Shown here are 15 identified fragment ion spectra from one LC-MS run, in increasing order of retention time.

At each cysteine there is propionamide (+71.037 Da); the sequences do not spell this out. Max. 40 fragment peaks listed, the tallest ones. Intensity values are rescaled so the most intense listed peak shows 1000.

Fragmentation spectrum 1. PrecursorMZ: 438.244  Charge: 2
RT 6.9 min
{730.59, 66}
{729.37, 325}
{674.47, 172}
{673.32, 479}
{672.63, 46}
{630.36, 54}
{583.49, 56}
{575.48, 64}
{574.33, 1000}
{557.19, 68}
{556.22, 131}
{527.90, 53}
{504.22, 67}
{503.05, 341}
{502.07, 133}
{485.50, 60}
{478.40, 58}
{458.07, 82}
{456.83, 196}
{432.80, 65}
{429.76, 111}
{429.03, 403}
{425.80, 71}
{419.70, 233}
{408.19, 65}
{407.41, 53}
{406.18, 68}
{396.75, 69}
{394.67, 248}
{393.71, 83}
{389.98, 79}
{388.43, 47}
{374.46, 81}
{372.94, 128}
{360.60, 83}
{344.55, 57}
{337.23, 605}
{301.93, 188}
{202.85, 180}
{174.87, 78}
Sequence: SDVAEKVK [99%]
Monoisotopic mass: 874.4760 Da; Bond coverage: 7 of 7; Organism: Desulfovibrio falkowii; Stretches of unproven order: none
Interpreted peaks:
174.87,a2+
202.85,b2+
301.93,b3+
337.23,y6++
372.94,b4+
394.67,y7++
429.03,precursor-H2O++
502.07,b5+
503.05,y4+
504.22,y4+ M+1
556.22,y5-H2O+
574.33,y5+
575.48,y5+ M+1
630.36,b6+
673.32,y6+
674.47,y6+ M+1
729.37,b7+

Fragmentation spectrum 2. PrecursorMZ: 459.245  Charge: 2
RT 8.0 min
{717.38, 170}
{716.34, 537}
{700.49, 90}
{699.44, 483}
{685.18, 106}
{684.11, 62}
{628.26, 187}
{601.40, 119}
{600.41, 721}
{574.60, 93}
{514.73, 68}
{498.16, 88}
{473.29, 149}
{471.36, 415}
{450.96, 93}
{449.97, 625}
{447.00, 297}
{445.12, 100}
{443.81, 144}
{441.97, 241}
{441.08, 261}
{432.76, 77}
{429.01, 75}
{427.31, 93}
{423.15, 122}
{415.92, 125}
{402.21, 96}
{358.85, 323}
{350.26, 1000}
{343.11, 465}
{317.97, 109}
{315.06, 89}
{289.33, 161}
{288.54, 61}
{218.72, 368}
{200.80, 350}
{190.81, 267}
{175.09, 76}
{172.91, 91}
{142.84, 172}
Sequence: SMVEKPAR [99%]
Monoisotopic mass: 916.4800 Da; Bond coverage: 6 of 7; Organism: Desulfovibrio falkowii; Stretches of unproven order: P6-A7
Interpreted peaks:
175.09,y1+
190.81,a2+
317.97,b3+
343.11,y3+
350.26,y6++
415.92,y7++
429.01,b4-H2O+
447.00,b4+
449.97,precursor-H2O++
471.36,y4+
600.41,y5+
601.40,y5+ M+1
699.44,y6+
700.49,y6+ M+1

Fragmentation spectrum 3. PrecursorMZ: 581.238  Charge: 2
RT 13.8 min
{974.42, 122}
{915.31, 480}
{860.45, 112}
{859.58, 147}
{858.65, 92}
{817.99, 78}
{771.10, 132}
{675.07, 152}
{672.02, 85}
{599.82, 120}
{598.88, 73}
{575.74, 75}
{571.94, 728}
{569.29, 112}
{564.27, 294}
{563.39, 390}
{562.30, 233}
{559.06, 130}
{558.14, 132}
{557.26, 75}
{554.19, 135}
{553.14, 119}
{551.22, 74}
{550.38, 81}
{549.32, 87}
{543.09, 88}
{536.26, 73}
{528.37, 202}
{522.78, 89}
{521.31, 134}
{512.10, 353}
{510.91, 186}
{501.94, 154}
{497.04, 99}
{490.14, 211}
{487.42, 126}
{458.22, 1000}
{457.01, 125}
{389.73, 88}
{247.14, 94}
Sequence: DMPDDTPDQK [90%]
Monoisotopic mass: 1160.4656 Da; Bond coverage: 2 of 9; Organism: Desulfovibrio falkowii; Stretches of unproven order: D1-M2, P3-T6, P7-K10
Interpreted peaks:
247.14,b2+
458.22,y8++
487.42,y4+
571.94,precursor-H2O++
675.07,b6+
915.31,y8+

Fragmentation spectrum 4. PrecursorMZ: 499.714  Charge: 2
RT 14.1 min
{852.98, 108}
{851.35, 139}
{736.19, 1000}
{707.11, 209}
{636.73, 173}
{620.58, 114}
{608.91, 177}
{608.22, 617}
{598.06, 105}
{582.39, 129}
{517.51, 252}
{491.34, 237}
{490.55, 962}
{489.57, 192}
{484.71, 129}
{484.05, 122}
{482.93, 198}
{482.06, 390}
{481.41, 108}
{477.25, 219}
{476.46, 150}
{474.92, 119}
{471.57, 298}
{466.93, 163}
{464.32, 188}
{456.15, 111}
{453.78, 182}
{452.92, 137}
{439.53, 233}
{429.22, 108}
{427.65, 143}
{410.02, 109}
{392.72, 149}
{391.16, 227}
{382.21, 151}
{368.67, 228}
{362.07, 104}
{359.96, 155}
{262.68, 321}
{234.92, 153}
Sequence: FDQMDTNK [99%]
Monoisotopic mass: 997.4175 Da; Bond coverage: 5 of 7; Organism: Desulfovibrio falkowii; Stretches of unproven order: T6-K8
Interpreted peaks:
362.07,y3+
368.67,y6++
391.16,b3+
477.25,y4+
490.55,precursor-H2O++
608.22,y5+
736.19,y6+
851.35,y7+

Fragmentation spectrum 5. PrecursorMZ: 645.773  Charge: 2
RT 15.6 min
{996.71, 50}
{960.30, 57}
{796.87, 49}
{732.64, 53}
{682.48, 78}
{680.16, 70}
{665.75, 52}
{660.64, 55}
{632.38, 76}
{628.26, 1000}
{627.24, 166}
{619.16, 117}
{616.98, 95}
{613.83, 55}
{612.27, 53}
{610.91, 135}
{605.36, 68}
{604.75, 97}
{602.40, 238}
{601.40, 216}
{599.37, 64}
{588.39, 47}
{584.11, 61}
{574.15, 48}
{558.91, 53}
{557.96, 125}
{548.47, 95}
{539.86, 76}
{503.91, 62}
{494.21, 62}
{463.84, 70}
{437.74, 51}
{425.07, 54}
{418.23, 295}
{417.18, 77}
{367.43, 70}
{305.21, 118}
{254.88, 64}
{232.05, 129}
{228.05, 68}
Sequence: M(ox)M(ox)TSQADYVGR [90%]
Monoisotopic mass: 1289.5380 Da; Bond coverage: 5 of 10; Organism: Desulfovibrio falkowii; Stretches of unproven order: M1-Q5, G10-R11
Interpreted peaks:
232.05,y2+
305.21,y5++
494.21,y4+
610.91,b5+
680.16,y6+
960.30,b8+

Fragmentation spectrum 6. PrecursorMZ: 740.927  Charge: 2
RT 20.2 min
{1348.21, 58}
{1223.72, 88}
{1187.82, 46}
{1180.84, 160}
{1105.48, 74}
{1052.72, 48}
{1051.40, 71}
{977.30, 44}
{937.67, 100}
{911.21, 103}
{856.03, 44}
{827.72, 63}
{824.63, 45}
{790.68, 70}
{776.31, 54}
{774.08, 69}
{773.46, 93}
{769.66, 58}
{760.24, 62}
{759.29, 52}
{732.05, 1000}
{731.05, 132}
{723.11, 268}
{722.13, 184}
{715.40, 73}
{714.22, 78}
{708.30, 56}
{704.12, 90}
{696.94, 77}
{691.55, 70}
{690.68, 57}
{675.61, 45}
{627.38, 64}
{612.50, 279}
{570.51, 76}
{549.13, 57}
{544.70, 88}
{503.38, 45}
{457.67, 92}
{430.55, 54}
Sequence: EKPSKGQVVAVGPGK [90%]
Monoisotopic mass: 1479.8409 Da; Bond coverage: 3 of 14; Organism: Desulfovibrio falkowii; Stretches of unproven order: E1-K2, P3-K5, G6-G12, P13-K15
Interpreted peaks:
570.51,b5+
612.50,y13++
732.05,precursor-H2O++
1180.84,b12+
1223.72,y13+

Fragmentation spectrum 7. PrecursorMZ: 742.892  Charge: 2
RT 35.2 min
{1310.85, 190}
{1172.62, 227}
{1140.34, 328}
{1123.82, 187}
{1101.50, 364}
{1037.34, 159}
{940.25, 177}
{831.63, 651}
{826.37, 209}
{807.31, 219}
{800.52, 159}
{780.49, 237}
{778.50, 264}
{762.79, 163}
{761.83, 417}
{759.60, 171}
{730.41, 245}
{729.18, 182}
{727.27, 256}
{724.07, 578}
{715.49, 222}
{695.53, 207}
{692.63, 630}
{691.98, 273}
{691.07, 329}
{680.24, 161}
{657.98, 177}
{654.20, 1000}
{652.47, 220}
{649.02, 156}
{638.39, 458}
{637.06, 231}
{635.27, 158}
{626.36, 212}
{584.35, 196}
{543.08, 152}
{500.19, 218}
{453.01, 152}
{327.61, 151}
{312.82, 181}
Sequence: VNVAGGGVTGQAEAVR [90%]
Monoisotopic mass: 1483.7743 Da; Bond coverage: 6 of 15; Organism: Desulfovibrio falkowii; Stretches of unproven order: V1-V3, G5-V8, G10-E13, A14-V15
Interpreted peaks:
626.36,a8+
654.20,b8+
730.41,y7+
831.63,y8+
1101.50,y12+
1140.34,b13+
1172.62,y13+
1310.85,b15+

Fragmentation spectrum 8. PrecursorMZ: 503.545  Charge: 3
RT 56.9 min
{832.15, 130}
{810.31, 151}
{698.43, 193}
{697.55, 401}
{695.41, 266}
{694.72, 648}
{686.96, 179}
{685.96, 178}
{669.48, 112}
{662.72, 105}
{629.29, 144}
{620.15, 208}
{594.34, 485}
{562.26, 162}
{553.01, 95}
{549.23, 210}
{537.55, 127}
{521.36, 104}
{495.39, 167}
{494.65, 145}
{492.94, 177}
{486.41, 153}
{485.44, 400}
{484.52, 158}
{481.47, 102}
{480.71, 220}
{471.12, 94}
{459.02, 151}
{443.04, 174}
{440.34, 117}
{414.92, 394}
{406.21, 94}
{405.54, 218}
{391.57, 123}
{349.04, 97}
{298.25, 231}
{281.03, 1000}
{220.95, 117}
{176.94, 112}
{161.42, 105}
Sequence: CFNLESDDAHMR [90%]
Monoisotopic mass: 1507.6184 Da; Bond coverage: 5 of 11; Organism: Desulfovibrio falkowii; Stretches of unproven order: C1-F2, E5-D7, D8-A9, H10-R12
Interpreted peaks:
443.04,y3+
480.71,y8++
537.55,y9++
549.23,b4+
594.34,y10++
629.29,y5+

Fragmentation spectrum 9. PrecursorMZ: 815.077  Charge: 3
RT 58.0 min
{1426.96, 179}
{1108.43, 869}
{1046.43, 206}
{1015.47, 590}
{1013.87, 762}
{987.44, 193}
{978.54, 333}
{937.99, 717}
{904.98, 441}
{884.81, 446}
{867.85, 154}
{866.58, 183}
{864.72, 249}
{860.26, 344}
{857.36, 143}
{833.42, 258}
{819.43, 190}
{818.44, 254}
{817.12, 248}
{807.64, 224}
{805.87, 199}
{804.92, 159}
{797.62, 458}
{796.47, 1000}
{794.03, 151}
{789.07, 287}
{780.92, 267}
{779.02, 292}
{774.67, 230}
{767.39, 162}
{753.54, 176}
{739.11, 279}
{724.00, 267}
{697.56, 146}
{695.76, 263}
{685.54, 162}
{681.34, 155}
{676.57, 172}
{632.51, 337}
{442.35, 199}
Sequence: QVELVAQDDQCKPELATNAATK [90%]
Monoisotopic mass: 2442.2061 Da; Bond coverage: 6 of 21; Organism: Desulfovibrio falkowii; Stretches of unproven order: Q1-V2, E3-L4, A6-D8, D9-K12, P13-L15, A16-K22
Interpreted peaks:
442.35,a4+ or b8++
676.57,y7+
780.92,y14++
884.81,b15++
937.99,y17++
978.54,y18-H2O++
987.44,y18++
1015.47,y10+
1108.43,y20++

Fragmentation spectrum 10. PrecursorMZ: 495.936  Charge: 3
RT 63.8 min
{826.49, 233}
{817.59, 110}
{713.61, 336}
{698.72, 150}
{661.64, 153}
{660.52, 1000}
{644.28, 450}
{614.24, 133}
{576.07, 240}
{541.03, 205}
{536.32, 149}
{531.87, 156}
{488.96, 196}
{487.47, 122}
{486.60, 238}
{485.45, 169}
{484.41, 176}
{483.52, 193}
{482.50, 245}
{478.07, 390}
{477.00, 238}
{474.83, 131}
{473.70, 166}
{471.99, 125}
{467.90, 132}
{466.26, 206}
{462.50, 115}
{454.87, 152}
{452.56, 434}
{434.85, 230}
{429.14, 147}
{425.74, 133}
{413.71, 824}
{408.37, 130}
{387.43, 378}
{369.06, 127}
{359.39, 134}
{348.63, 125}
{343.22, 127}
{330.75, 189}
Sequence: GYAKGHVIPTCLR [90%]
Monoisotopic mass: 1484.7922 Da; Bond coverage: 3 of 12; Organism: Desulfovibrio falkowii; Stretches of unproven order: G1-H6, P9-R13
Interpreted peaks:
387.43,y6++
413.71,b8++
462.50,b9++ or y3+
614.24,b6+
660.52,y5+
661.64,y5+ M+1
713.61,b7+
826.49,b8+

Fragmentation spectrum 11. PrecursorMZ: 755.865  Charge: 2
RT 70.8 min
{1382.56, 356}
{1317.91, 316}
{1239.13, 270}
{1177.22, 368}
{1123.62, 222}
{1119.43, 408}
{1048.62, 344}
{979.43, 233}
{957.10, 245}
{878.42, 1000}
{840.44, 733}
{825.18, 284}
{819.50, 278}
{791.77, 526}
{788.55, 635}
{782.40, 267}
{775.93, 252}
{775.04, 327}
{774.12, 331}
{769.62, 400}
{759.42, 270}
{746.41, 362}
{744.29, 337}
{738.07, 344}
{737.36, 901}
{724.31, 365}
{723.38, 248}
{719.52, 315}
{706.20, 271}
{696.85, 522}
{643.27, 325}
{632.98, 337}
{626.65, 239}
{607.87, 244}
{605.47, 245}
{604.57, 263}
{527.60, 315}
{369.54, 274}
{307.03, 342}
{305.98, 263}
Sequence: FWEVAPEDHPGVK [90%]
Monoisotopic mass: 1509.7252 Da; Bond coverage: 4 of 12; Organism: Desulfovibrio falkowii; Stretches of unproven order: F1-W2, V4-A5, P6-P10, G11-K13
Interpreted peaks:
305.98,a2+
604.57,b10++
632.98,b5+
746.41,precursor-H2O++
878.42,y8+
1048.62,y10+
1177.22,y11+

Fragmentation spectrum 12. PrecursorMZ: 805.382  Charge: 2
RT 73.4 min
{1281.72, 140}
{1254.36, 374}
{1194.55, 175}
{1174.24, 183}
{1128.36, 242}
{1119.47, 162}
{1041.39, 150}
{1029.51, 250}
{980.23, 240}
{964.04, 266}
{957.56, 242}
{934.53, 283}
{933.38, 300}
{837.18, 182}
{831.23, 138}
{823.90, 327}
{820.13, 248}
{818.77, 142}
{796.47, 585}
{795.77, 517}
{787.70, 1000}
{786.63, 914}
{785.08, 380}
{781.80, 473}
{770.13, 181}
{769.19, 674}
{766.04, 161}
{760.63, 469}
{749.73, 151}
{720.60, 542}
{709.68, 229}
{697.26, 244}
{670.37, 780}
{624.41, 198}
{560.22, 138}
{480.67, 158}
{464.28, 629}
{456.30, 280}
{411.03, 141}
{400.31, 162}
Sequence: GLTGGFGSHSVCGGFR [90%]
Monoisotopic mass: 1608.7467 Da; Bond coverage: 3 of 15; Stretches of unproven order: G1-L2, T3-G4, G5-S8, H9-R16
Interpreted peaks:
720.60,y14++
933.38,y8+
1281.72,y12+

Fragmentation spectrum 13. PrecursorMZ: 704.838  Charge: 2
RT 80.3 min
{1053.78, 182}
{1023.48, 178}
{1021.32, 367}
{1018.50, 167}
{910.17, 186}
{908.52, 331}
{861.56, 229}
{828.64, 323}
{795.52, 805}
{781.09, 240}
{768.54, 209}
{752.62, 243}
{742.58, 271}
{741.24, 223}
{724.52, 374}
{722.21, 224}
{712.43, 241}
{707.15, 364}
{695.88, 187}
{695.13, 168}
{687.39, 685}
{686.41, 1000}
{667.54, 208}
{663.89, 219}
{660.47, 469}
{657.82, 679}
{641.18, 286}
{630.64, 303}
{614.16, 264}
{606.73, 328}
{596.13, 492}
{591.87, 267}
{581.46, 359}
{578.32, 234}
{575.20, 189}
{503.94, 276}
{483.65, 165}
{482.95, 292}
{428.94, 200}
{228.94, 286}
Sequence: GDGGTLLDVNEYR [90%]
Monoisotopic mass: 1407.6630 Da; Bond coverage: 4 of 12; Organism: Desulfovibrio falkowii; Stretches of unproven order: G1-T5, D8-V9, N10-R13
Interpreted peaks:
581.46,y4+
667.54,y12-H2O++
695.88,precursor-H2O++
795.52,y6+
828.64,b9+
908.52,y7+
1021.32,y8+

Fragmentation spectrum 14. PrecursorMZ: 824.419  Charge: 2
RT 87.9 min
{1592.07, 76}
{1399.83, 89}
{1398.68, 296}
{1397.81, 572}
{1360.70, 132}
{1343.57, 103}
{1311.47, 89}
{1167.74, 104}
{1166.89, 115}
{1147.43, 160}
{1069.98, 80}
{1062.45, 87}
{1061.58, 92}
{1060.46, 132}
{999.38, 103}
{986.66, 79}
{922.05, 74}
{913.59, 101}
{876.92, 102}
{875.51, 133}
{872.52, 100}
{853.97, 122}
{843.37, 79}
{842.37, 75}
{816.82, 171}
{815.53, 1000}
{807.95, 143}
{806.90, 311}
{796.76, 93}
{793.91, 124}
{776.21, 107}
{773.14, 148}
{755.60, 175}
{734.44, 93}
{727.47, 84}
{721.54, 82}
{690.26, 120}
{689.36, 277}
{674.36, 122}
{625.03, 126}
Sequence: HLSYSNAVNSVGMLR [99%]
Monoisotopic mass: 1646.8199 Da; Bond coverage: 7 of 14; Organism: Desulfovibrio falkowii; Stretches of unproven order: H1-L2, S3-Y4, N6-A7, S10-M13, L14-R15
Interpreted peaks:
674.36,a6+
773.14,b7+
776.21,y7+
815.53,precursor-H2O++
872.52,b8+
875.51,y8+
986.66,b9+
1060.46,y10+
1061.58,y10+ M+1
1147.43,y11+
1343.57,b13-NH3+
1360.70,b13+
1397.81,y13+
1398.68,y13+ M+1

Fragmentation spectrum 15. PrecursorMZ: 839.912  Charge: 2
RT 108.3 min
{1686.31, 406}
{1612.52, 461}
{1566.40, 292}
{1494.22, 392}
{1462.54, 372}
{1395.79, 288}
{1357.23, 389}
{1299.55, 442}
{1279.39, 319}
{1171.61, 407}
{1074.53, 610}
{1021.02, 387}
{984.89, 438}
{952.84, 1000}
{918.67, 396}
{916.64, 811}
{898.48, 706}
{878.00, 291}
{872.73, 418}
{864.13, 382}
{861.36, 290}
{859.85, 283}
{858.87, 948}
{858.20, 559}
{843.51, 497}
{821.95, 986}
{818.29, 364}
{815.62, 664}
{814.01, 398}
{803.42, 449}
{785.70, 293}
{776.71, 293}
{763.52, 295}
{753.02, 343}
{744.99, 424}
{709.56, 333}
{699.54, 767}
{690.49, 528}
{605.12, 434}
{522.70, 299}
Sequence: ENLSDGFTPLPEGFR [90%]
Monoisotopic mass: 1677.7999 Da; Bond coverage: 4 of 14; Organism: Desulfovibrio falkowii; Stretches of unproven order: E1-F7, P9-L10, E12-R15
Interpreted peaks:
605.12,y5+
763.52,b7+
815.62,y7+
916.64,y8+
1074.53,b10+
1171.61,b11+

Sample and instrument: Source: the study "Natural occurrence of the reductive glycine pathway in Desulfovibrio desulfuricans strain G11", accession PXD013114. organism=Desulfovibrio falkowii. Tests whether Desulfovibrio desulfuricans strain G11 fixes CO2 through the reductive glycine pathway. Label-free proteomes of cells grown autotrophically (H2/CO2/sulphate) were compared with cells grown heterotrophically with added acetate (acetate/H2/CO2/sulphate), in biological replicates; only two heterotrophic runs are in this set. Sample details: strain: G11 (DSM 7057); material: cells; medium: heterotrophic (acetate/H2/CO2/sulphate); time: late exponential phase. The proteins underwent trypsin digestion. Fragmentation by CID; spectra measured on LTQ Orbitrap. Fragment tolerance: 0.5 m/z.